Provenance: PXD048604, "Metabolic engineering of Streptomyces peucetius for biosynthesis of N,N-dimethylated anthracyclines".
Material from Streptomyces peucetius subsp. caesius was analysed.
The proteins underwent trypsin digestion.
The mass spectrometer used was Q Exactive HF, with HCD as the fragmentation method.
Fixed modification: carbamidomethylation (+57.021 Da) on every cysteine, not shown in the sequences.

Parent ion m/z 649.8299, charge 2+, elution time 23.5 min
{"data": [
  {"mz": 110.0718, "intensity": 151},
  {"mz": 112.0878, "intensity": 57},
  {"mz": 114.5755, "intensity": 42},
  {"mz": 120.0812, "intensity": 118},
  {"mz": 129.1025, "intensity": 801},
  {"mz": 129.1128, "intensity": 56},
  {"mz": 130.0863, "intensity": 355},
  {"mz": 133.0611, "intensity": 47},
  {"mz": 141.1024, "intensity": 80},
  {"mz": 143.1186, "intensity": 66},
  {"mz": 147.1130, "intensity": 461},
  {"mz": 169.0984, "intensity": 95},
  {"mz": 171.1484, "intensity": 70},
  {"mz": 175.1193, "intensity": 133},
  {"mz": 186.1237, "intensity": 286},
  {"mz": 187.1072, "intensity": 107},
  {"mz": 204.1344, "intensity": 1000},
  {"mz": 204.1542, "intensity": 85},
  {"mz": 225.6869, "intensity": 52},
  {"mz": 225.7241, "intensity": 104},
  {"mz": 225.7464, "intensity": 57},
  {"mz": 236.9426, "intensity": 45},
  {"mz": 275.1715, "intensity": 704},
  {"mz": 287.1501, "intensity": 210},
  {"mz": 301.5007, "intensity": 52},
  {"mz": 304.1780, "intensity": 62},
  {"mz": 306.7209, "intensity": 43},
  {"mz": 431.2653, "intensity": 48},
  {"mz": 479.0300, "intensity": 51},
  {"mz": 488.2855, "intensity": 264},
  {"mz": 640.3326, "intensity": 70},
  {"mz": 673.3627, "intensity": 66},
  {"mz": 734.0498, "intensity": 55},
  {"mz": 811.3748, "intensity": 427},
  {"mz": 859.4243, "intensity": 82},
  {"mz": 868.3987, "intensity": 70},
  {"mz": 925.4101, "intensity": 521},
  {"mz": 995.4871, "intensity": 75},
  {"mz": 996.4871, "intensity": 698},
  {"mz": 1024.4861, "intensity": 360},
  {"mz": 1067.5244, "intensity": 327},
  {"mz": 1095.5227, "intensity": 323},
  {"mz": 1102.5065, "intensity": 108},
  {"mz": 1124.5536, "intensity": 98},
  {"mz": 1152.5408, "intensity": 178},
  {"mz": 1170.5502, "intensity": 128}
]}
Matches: {"FRYQTDGGVAGK": "99%"}
Chemical formula: C57H87N17O18
Monoisotopic mass: 1297.6415 Da
Share of listed intensity explained: 82%
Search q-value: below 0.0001
Protein: Immune inhibitor A (OGH68_13245, A0ABY6I6I0)
Protein positions: 579-590
Neutral mass: 1297.645 Da
Order not shown by the fragments: F1-R2, Y3-D6
Marked peaks: y1 at 147.1130, y2 at 204.1344, y3 at 275.1715, y5 at 431.2653, y6 at 488.2855, y10 at 995.4871, b2 at 304.1780, b6 at 811.3748, b7 at 868.3987, b8 at 925.4101, b9 at 1024.4861, b10 at 1095.5227, b11 at 1152.5408, y1-18 at 129.1025, y1-17 at 130.0863, y2-18 at 186.1237, y2-17 at 187.1072, b2-17 at 287.1501, a9 at 996.4871, a10 at 1067.5244, a11 at 1124.5536, immonium R-17 at 112.0878, immonium F at 120.0812, immonium R at 129.1128